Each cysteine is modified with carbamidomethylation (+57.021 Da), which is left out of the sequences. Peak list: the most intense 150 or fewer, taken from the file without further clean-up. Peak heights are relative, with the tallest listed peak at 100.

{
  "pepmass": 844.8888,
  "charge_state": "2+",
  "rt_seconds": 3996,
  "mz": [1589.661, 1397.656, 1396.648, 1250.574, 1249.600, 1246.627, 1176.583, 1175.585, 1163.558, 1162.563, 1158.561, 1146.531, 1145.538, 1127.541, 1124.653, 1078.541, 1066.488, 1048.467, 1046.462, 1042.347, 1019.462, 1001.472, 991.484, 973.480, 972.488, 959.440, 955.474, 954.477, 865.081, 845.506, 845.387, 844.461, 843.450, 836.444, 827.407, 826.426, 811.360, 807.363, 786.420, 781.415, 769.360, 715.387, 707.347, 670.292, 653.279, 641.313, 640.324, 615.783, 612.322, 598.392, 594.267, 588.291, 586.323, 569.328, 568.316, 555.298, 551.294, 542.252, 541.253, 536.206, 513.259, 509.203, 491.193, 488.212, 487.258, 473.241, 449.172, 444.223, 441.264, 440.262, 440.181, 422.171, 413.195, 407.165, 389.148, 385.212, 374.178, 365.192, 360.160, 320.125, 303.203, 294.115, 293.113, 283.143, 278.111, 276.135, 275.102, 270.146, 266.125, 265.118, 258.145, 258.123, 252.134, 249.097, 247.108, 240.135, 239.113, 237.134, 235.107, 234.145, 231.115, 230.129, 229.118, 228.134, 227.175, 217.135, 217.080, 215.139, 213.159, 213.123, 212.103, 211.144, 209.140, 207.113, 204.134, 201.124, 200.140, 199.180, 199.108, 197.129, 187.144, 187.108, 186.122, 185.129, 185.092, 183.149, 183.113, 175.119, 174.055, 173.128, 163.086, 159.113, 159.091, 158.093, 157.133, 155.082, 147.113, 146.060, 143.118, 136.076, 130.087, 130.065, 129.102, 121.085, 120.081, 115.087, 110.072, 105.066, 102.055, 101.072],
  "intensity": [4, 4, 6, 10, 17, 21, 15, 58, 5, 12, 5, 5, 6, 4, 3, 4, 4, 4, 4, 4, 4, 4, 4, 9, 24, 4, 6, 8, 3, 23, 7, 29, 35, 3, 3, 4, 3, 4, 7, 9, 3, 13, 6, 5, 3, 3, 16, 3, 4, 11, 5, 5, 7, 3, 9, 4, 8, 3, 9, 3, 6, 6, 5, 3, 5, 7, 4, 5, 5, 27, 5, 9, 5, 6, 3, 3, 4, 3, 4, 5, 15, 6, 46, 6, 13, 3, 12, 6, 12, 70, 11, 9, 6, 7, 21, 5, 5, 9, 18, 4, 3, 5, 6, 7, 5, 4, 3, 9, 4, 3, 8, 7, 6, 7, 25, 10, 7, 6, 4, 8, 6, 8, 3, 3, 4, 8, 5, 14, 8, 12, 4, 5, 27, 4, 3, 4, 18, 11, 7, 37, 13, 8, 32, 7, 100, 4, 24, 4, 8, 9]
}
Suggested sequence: EYFSW(+3.99)EGAFQHVGK
Conf.: 90%
Could also be: none found
Mods: oxidation to kynurenine on W5 | Chemical formula: C79H105N19O23 | Backbone bonds with an ion: 11 of 13 | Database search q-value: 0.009 | Source protein: Elongation factor 1-gamma (EEF1G, P26641) | Position in protein: 415-428 | Taxon: Homo sapiens | Residues the ladder does not order: E1-Y2, E6-G7
Assignments:
- 101.072: Imm-Q
- 102.055: a1
- 110.072: Imm-H
- 120.081: Imm-F
- 121.085: Imm-F M+1
- 129.102: y1-H2O
- 130.087: y1-NH3
- 136.076: Imm-Y
- 147.113: y1
- 159.091: Imm-W
- 186.122: y2-H2O
- 187.108: y2-NH3
- 204.134: y2
- 207.113: int(FS-CO)
- 209.140: int(HV-CO)
- 235.107: int(FS)
- 237.134: int(HV)
- 265.118: a2
- 266.125: int(QH)
- 275.102: b2-H2O
- 276.135: int(FQ)
- 278.111: int(SW(+3.99))
- 293.113: b2
- 294.115: b2 M+1
- 303.203: y3
- 320.125: int(W(+3.99)E)
- 365.192: int(QHV)
- 413.195: int(FQH)
- 422.171: b3-H2O
- 440.181: b3
- 440.262: y4
- 441.264: y4 M+1
- 509.203: b4-H2O
- 551.294: y5-NH3
- 568.316: y5
- 715.387: y6
- 786.420: y7
- 826.426: y8-NH3
- 954.477: y9-H2O
- 955.474: y9-H2O M+1
- 972.488: y9
- 1145.538: y10-NH3
- 1162.563: y10
- 1163.558: y10 M+1
- 1249.600: y11

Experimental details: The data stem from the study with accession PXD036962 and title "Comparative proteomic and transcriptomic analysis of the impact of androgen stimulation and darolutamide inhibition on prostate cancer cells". The sample under study is from Homo sapiens. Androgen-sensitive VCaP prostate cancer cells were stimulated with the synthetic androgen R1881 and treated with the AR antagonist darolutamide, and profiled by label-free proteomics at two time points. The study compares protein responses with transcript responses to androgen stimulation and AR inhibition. Experimental condition: strain: VCaP; material: prostate cancer cell line. Proteolysis: trypsin. Setup: Q Exactive Plus, HCD.